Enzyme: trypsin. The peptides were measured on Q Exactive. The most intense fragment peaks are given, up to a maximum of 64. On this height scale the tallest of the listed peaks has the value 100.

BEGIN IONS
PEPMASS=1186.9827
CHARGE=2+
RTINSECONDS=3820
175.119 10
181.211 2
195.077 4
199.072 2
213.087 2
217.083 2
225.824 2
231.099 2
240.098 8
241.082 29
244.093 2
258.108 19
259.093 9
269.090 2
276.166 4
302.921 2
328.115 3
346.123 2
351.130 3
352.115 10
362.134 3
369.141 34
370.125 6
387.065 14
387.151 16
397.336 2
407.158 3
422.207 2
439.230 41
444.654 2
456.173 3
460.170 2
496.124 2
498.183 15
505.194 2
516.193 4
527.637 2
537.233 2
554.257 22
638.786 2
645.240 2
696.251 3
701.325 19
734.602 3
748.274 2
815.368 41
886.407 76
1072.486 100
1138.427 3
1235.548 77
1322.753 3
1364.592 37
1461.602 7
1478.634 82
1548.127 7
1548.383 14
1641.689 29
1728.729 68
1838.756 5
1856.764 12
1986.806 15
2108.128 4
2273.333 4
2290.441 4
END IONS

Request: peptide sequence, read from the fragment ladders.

Given a precursor m/z of 1186.9827 and a charge of 2+, the neutral mass equals 2371.951 Da.

y series, C-terminal residue first, counted from water plus a proton (19.018):
y1 175.119: +156.101 = R
y2 276.166: +101.047 = T
y3 439.230: +163.064 = Y
y4 554.257: +115.027 = D
y5 701.325: +147.068 = F
y6 815.368: +114.043 = N
y7 886.407: +71.039 = A
y8 1072.486: +186.079 = W
y9 1235.548: +163.062 = Y
y10 1364.592: +129.044 = E
y11 1478.634: +114.042 = N
y12 1641.689: +163.055 = Y
y13 1728.729: +87.040 = S
y15 1986.806: +258.077 = perhaps E + E
Last y -> MH+ (whole peptide): 386.15 = a stretch that the mass alone does not identify

b ladder (N-terminus first), start = proton (1.007):
b2 259.093: +258.086 = perhaps E + E
b3 387.151: +128.058 = Q
b4 516.193: +129.042 = E
b5 645.240: +129.047 = E
b? 1138.427: +493.187 = a stretch that the mass alone does not identify

Sequence with mass gaps: [258.086]QEESYNEYWANFDYTR.

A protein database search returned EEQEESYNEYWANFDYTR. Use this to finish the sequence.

EE weighs 258.085, for the gap of 258.086.
Total: 2371.951 Da calculated, 2371.951 Da from the precursor.

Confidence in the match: firm
Marked peaks: 175.119: y1 | 276.166: y2 | 439.230: y3 | 554.257: y4 | 701.325: y5 | 815.368: y6 | 886.407: y7 | 1072.486: y8 | 1235.548: y9 | 1364.592: y10 | 1478.634: y11 | 1641.689: y12 | 1728.729: y13 | 1986.806: y15 | 259.093: b2 | 387.151: b3 | 516.193: b4 | 645.240: b5 | 1138.427: b9 | 422.207: y3-NH3 | 537.233: y4-NH3 | 1461.602: y11-NH3 | 241.082: b2-H2O | 369.141: b3-H2O | 370.125: b3-NH3 | 498.183: b4-H2O | 231.099: a2 | 199.072: internal ES-H2O | 217.083: internal ES | 240.098: internal EQ-H2O | 244.093: internal NE | 258.108: internal EQ | 328.115: internal EES-H2O | 346.123: internal EES | 407.158: internal YNE